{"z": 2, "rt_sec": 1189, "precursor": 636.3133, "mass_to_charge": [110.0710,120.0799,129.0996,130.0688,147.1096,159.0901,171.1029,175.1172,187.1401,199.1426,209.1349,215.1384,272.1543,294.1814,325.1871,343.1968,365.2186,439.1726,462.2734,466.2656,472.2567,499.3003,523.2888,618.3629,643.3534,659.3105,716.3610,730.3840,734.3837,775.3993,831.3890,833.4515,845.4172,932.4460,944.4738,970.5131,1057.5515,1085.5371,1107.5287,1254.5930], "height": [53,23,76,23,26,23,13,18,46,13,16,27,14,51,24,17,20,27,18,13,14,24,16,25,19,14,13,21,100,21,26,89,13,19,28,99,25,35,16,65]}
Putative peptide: WDHVVRPESF
Match confidence: 70%
Explained peaks: immonium H at 110.07, immonium F at 120.08, immonium W at 159.09, b3 at 439.17, y6 at 734.38, b6-H2O at 775.40, y7 at 833.45, y8 at 970.51, y9 at 1085.54

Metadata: The proteins were cleaved with trypsin.